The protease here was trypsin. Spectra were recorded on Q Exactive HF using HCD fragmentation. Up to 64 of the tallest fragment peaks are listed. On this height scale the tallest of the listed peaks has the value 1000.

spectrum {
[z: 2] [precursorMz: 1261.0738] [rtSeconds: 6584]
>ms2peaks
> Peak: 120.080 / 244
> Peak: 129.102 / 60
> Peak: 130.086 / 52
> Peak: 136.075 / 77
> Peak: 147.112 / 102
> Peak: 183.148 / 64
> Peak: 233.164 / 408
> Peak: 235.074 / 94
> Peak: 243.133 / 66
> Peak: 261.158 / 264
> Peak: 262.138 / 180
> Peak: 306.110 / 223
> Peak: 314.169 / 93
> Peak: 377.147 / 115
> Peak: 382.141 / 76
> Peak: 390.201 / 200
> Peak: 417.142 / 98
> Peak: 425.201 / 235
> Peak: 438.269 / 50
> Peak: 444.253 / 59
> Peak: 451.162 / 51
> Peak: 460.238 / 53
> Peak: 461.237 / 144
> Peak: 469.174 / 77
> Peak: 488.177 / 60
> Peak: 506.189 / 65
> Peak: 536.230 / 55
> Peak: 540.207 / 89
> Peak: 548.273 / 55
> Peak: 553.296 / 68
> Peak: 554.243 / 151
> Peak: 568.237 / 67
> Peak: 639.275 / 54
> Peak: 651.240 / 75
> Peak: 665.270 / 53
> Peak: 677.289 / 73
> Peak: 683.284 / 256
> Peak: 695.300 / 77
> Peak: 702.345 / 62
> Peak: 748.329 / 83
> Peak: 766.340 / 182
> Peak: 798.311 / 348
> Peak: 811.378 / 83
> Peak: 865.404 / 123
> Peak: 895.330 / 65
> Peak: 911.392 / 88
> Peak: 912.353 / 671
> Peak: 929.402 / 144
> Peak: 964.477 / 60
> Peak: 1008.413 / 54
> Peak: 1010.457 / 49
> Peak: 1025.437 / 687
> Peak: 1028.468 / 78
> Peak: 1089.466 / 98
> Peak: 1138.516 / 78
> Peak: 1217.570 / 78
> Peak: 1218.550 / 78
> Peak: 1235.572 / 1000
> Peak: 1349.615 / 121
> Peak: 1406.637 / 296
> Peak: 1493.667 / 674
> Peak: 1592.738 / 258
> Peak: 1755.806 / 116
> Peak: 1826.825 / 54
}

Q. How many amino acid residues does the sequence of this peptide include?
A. Its length is 22 residues.

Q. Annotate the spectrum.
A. 147.11 is y1+ +K, 262.14 is y2+ +D, 425.20 is y3+ +Y, 554.24 is y4+ +E, 683.28 is y5+ +E, 798.31 is y6+ +D, 912.35 is y7+ +N, 1025.44 is y8+ +L, 1138.52 is y9+ +I, 1235.57 is y10+ +P, 1349.62 is y11+ +N, 1406.64 is y12+ +G, 1493.67 is y13+ +S, 1592.74 is y14+ +V, 1755.81 is y15+ +Y, 1826.83 is y16+ +A, 261.16 is b2+ +FL, 390.20 is b3+ +E, 461.24 is b4+ +A, 548.27 is b5+ +S, 695.30 is b6+ +M(ox), 766.34 is b7+ +A, 929.40 is b8+ +Y, 1028.47 is b9+ +V, 129.10 is y1-H2O+, 130.09 is y1-NH3+, 536.23 is y4-H2O+, 665.27 is y5-H2O+, 895.33 is y7-NH3+, 1008.41 is y8-NH3+, 1217.57 is y10-H2O+, 1218.55 is y10-NH3+, 677.29 is b6-H2O+, 702.35 is b7-CH4SO+, 748.33 is b7-H2O+, 865.40 is b8-CH4SO+, 911.39 is b8-H2O+, 964.48 is b9-CH4SO+, 1010.46 is b9-H2O+, 233.16 is a2+, 235.07 is internal SM(ox), 243.13 is internal LE, 306.11 is internal ASM(ox), 314.17 is internal LEA, 377.15 is internal ASM(ox)A, 382.14 is internal M(ox)AY, 438.27 is internal NPIL, 469.17 is internal SM(ox)AY, 553.30 is internal PILND, 120.08 is F immonium, 136.08 is Y immonium

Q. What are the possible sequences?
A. {"FLEASM(ox)AYVSGNPILNDEEYDK": "99%"}

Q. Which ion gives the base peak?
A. The ion at m/z 1235.572 is y10+, corresponding to the last 10 residues (PILNDEEYDK), charge 1+.

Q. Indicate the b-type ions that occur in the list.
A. b2, b3, b4, b5, b6, b7, b8 and b9.

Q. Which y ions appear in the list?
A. y1, y2, y3, y4, y5, y6, y7, y8, y9, y10, y11, y12, y13, y14, y15 and y16.